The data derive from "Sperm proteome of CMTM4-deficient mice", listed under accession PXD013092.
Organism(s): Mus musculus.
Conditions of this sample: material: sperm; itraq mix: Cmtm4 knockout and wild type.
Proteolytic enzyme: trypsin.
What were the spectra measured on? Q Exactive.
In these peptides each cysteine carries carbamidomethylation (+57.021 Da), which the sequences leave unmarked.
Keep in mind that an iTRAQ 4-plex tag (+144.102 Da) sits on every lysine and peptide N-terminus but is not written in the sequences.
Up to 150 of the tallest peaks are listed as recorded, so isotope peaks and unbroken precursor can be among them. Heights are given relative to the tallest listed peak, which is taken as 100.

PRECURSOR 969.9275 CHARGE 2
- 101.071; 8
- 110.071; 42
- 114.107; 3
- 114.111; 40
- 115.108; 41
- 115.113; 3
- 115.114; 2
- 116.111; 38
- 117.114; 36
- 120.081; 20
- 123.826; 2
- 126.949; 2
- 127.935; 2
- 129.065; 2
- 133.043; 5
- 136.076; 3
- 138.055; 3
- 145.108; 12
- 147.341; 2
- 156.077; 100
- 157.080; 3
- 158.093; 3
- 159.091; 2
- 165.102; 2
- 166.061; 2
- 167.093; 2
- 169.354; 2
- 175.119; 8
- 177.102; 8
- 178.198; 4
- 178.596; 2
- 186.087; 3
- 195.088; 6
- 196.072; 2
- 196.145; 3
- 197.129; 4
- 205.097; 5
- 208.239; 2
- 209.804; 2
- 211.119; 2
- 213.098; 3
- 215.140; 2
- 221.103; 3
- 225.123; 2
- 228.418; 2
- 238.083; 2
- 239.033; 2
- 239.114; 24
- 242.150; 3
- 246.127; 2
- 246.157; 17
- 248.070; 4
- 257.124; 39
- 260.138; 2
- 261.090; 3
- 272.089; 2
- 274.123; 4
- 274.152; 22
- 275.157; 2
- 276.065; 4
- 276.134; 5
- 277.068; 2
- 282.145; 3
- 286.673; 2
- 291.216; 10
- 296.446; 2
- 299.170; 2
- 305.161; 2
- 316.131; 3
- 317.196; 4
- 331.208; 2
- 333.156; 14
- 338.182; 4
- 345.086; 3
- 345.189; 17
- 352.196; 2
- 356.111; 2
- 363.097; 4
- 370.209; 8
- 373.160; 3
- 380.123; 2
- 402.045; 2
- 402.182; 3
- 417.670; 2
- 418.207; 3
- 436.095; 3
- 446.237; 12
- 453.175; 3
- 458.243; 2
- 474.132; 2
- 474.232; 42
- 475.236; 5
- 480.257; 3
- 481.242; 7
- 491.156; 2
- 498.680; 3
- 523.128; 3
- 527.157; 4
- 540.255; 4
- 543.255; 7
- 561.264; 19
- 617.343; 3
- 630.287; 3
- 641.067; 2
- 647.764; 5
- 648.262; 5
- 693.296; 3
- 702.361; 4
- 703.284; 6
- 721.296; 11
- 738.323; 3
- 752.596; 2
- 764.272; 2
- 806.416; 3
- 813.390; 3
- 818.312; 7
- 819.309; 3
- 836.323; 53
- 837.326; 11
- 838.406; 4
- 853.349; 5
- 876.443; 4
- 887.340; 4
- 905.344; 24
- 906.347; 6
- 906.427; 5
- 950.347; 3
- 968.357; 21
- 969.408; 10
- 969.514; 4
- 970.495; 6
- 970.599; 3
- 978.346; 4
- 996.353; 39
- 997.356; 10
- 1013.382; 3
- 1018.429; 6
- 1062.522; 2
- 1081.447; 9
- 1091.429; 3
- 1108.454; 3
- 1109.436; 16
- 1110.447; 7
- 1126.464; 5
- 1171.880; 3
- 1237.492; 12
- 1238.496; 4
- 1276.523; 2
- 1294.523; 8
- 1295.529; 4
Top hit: EAESCDCLQGFQLTH - 99%
PTMs: only the fixed ones
Molecular formula: C77[13C]3H123N22[15N]O29S2
Calculated mass: 1937.8369 Da
Precursor mass error: +1.8 ppm
Backbone bonds with an ion: 13 of 14
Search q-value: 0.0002
Observed mass: 1937.840 Da
Peak labels: 156.077 y1+ +H, 257.124 y2+ +T, 370.209 y3+ +L, 702.361 y6+ +GFQ, 274.152 b1+ +E, 345.189 b2+ +A, 474.232 b3+ +E, 561.264 b4+ +S, 721.296 b5+ +C, 836.323 b6+ +D, 996.353 b7+ +C, 1109.436 b8+ +L, 1237.492 b9+ +Q, 1294.523 b10+ +G, 239.114 y2-H2O+, 352.196 y3-H2O+, 480.257 y4-H2O+, 481.242 y4-NH3+, 813.390 y7-NH3+, 543.255 b4-H2O+, 703.284 b5-H2O+, 818.312 b6-H2O+, 978.346 b7-H2O+, 1091.429 b8-H2O+, 246.157 a1+, 317.196 a2+, 446.237 a3+, 693.296 a5+, 968.357 a7+, 1081.447 a8+, 158.093 int. QG-CO, 177.102 int. GF-CO, 186.087 int. QG, 197.129 int. LT-H2O, 205.097 int. GF, 215.140 int. LT, 242.150 int. LQ, 246.127 int. CL-CO, 248.070 int. SC, 274.123 int. CL, 276.065 int. CD, 276.134 int. FQ, 299.170 int. LQG, 333.156 int. QGF, 345.086 int. SCD-H2O, 363.097 int. SCD, 402.182 int. CLQ, 436.095 int. CDC, 523.128 int. SCDC, 101.071 immonium Q, 110.071 immonium H, 120.081 immonium F, 133.043 immonium C(cam), 145.108 cleaved tag, 114.107 reporter, 114.111 reporter, 115.108 reporter, 115.113 reporter, 115.114 reporter, 116.111 reporter, 117.114 reporter, 157.080 y1+ isotope, 275.157 b1+ isotope, 475.236 b3+ isotope, 819.309 b6-H2O+ isotope, 837.326 b6+ isotope, 997.356 b7+ isotope, 1110.447 b8+ isotope, 1238.496 b9+ isotope, 1295.529 b10+ isotope